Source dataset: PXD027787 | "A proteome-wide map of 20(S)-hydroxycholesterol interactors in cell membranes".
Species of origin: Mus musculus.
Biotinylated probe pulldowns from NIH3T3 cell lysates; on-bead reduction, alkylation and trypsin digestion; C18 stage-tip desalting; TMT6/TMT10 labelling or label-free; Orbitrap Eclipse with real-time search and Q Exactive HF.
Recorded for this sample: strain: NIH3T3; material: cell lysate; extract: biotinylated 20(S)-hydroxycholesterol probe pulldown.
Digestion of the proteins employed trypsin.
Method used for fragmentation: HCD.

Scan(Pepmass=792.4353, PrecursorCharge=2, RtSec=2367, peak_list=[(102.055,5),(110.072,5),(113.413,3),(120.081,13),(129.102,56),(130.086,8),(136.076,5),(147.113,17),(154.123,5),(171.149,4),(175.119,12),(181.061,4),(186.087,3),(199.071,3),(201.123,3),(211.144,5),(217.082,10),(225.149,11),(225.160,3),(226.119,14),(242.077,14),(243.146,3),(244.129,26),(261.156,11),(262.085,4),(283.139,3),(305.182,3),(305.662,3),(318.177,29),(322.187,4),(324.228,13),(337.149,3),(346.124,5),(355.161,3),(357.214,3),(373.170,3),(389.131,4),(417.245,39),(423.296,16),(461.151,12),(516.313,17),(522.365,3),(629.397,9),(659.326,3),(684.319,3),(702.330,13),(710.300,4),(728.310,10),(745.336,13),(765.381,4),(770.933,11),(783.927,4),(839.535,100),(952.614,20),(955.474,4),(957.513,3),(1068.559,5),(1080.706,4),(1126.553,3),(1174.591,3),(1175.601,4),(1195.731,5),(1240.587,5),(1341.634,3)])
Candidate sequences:
1) (carb)-SEEDKIPLLVVGNK, probability 0.85
Molecular formula: C69H118N18O24
Calculated mass: 1582.8566 Da
Error: -0.4 ppm
Cleavages seen: 10 of 13
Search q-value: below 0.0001
Protein's organism: Mus musculus
Neutral mass: 1582.856 Da
Order not shown by the fragments: S1-E3, P7-L8
Assigned peaks: 147.113 is y1+, 261.156 is y2+, 318.177 is y3+, 417.245 is y4+, 516.313 is y5+, 629.397 is y6+, 839.535 is y8+, 952.614 is y9+, 1080.706 is y10+, 1195.731 is y11+, 389.131 is b3+, 745.336 is b6+, 955.474 is b8+, 1068.559 is b9+, 129.102 is y1-H2O+, 130.086 is y1-NH3+, 243.146 is y2-H2O+, 244.129 is y2-NH3+, 242.077 is b2-H2O+, 728.310 is b6-NH3+, 783.927 is p-NH3++, 211.144 is int IP, 324.228 is int IPL, 355.161 is int EDK-H2O, 357.214 is int DKI, 373.170 is int EDK, 423.296 is int PLLV, 522.365 is int PLLVV, 102.055 is immonium E